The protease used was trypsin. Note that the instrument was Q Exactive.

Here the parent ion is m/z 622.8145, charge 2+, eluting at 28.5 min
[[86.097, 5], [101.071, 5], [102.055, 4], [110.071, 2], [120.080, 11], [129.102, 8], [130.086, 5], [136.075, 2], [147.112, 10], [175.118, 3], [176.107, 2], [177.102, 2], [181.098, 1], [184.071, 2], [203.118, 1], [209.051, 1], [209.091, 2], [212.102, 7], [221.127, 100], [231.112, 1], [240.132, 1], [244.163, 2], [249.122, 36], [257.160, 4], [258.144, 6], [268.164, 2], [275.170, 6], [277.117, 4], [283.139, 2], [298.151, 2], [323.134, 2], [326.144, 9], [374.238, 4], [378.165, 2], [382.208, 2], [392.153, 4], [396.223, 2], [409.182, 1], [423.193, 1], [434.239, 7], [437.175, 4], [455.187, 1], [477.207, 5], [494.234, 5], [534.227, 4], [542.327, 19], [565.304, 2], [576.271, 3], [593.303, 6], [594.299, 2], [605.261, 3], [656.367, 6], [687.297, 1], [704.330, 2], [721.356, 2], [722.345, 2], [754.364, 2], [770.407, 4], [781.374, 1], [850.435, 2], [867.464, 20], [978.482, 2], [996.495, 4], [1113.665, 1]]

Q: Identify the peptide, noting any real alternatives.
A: TFEPNNPAVQK 99%

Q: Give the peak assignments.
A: 221.13 [a2]; 249.12 [b2]; 867.46 [y8]; 542.33 [y5]; 120.08 [immonium F]; 147.11 [y1]; 326.14 [PNN internal]; 129.10 [y1-H2O]; 434.24 [y8^2]; 212.10 [PN internal]; 593.30 [PNNPAV internal]; 275.17 [y2]; 656.37 [y6]; 258.14 [y2-NH3]; 101.07 [immonium Q]; 130.09 [y1-NH3]; 494.23 [PNNPA internal]; 257.16 [y2-H2O]; 277.12 [FE internal]; 102.06 [immonium E]; 996.50 [y9]; 770.41 [y7]; 374.24 [y3]; 283.14 [NPA internal]; 378.17 [b3]; 396.22 [PAVQ internal]; 268.16 [PAV internal]; 382.21 [NPAV internal]; 850.44 [y8-NH3]; 455.19 [EPNN internal]; 231.11 [b2-H2O]

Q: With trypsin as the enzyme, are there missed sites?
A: None.